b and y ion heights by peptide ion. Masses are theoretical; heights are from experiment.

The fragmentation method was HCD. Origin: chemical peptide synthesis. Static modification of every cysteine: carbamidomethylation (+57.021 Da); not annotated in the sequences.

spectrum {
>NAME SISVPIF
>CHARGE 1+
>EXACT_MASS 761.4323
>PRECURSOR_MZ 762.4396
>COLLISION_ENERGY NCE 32
#;mz;norm. int.;label
1;201.1234;24;b2
2;279.1703;13;y2
3;288.1554;27;b3
4;376.2231;100;y3
5;475.2915;4;y4
6;597.3607;1;b6
}

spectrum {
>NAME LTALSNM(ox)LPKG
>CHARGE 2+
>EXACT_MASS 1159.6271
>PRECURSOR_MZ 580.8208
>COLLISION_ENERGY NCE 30
#;mz;norm. int.;label
1;204.1343;12;y2
2;215.1390;64;b2
3;286.1761;23;b3
4;301.1870;70;y3
5;381.6944;3;y7(2+)
6;399.2602;5;b4
7;414.2711;12;y4
8;438.2364;15;y8(2+)
9;473.7549;7;y9(2+)
10;486.2922;1;b5
11;524.2788;10;y10(2+)
12;543.3048;2;b10(2+)
13;561.3065;8;y5
14;675.3494;21;y6
15;747.3705;5;b7
16;762.3815;100;y7
17;860.4546;2;b8
18;875.4655;44;y8
19;946.5026;81;y9
20;1047.5503;21;y10
}

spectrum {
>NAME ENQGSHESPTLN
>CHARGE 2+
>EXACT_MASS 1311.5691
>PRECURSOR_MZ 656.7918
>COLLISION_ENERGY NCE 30
#;mz;norm. int.;label
1;133.0608;100;y1
2;244.0928;11;b2
3;246.1448;49;y2
4;347.1925;2;y3
5;372.1514;3;b3
6;429.1729;1;b4
7;435.1729;3;b8(2+)
8;444.2453;30;y4
9;516.2049;16;b5
10;531.2773;4;y5
11;534.2231;19;b10(2+)
12;590.7651;8;b11(2+)
13;653.2638;8;b6
14;782.3064;18;b7
15;797.3788;2;y7
16;869.3384;51;b8
17;884.4108;3;y8
18;941.4323;11;y9
19;966.3912;4;b9
20;1067.4388;52;b10
21;1069.4908;4;y10
22;1180.5229;24;b11
}

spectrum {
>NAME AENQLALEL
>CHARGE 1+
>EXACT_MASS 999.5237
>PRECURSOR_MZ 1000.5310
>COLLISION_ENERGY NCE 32
#;mz;norm. int.;label
1;201.0870;54;b2
2;261.1445;5;y2
3;315.1299;56;b3
4;374.2286;4;y3
5;443.1885;100;b4
6;556.2725;77;b5
7;558.3497;2;y5
8;627.3097;51;b6
9;740.3937;12;b7
10;869.4363;3;b8
}

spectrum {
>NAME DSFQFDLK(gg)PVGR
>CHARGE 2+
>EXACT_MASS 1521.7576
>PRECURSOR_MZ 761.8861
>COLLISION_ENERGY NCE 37
#;mz;norm. int.;label
1;175.1190;12;y1
2;203.0663;6;b2
3;232.1404;16;y2
4;331.2088;3;y3
5;350.1347;6;b3
6;428.2616;100;y4
7;478.1932;4;b4
8;670.3995;31;y5
9;783.4835;54;y6
10;898.5105;53;y7
11;1045.5789;72;y8
12;1173.6375;22;y9
}

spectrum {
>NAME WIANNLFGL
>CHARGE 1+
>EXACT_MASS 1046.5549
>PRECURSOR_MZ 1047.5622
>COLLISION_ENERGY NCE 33
#;mz;norm. int.;label
1;189.1234;8;y2
2;300.1707;100;b2
3;336.1918;19;y3
4;371.2078;34;b3
5;485.2507;28;b4
6;599.2936;67;b5
7;712.3777;51;b6
8;859.4461;8;b7
}

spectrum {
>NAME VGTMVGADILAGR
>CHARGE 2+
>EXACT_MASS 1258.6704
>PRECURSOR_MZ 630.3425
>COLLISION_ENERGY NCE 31
#;mz;norm. int.;label
1;157.0972;5;b2
2;175.1190;2;y1
3;232.1404;4;y2
4;258.1448;21;b3
5;303.1775;6;y3
6;389.1853;18;b4
7;416.2616;7;y4
8;436.2534;3;y9(2+)
9;488.2537;4;b5
10;501.7737;2;y10(2+)
11;529.3456;11;y5
12;644.3726;11;y6
13;715.4097;10;y7
14;772.4312;100;y8
15;871.4996;40;y9
16;1002.5401;9;y10
17;1103.5878;2;y11
18;1160.6093;5;y12
}

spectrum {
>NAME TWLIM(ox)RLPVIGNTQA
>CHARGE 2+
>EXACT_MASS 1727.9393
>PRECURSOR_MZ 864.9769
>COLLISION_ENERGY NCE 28
#;mz;norm. int.;label
1;218.1135;38;y2
2;288.1343;73;b2
3;319.1612;36;y3
4;401.2183;35;b3
5;433.2041;7;y4
6;465.7651;5;b7(2+)
7;490.2256;28;y5
8;563.8257;17;b9(2+)
9;603.3097;45;y6
10;620.3677;7;b10(2+)
11;648.8785;4;b11(2+)
12;661.3378;3;b5
13;702.3781;3;y7
14;705.9000;7;b12(2+)
15;721.4134;2;y13(2+)
16;756.4238;19;b13(2+)
17;799.4308;59;y8
18;817.4389;25;b6
19;820.4531;6;b14(2+)
20;912.5149;8;y9
21;930.5229;97;b7
22;1027.5757;4;b8
23;1068.6160;10;y10
24;1126.6442;68;b9
25;1215.6514;17;y11
26;1239.7283;100;b10
27;1296.7496;17;b11
28;1328.7355;13;y12
29;1410.7926;18;b12
30;1441.8196;11;y13
31;1511.8403;14;b13
}

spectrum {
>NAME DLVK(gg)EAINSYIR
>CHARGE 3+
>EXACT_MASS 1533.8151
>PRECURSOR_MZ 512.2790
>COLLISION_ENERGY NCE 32
#;mz;norm. int.;label
1;175.1190;12;y1
2;229.1183;45;b2
3;288.2030;11;y2
4;328.1867;5;b3
5;451.2664;17;y3
6;538.2984;43;y4
7;570.3246;1;b4
8;604.3251;30;y9(2+)
9;652.3413;100;y5
10;653.8593;22;y10(2+)
11;699.3672;2;b5
12;765.4254;21;y6
13;770.4043;14;b6
14;836.4625;33;y7
15;883.4883;2;b7
16;965.5051;45;y8
17;1207.6429;1;y9
}

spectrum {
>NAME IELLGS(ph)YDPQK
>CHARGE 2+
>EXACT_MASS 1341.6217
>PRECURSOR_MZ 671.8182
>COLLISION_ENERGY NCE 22
#;mz;norm. int.;label
1;147.1128;11;y1
2;243.1339;88;b2
3;356.2180;84;b3
4;372.2242;45;y3
5;469.3021;25;b4
6;526.3235;7;b5
7;550.7548;64;y9(2+)
8;650.3144;15;y5
9;817.3128;11;y6
10;856.3852;9;b7
11;874.3342;100;y7
12;971.4122;21;b8
13;987.4183;58;y8
14;1100.5023;67;y9
15;1196.5234;7;b10
16;1229.5449;8;y10
}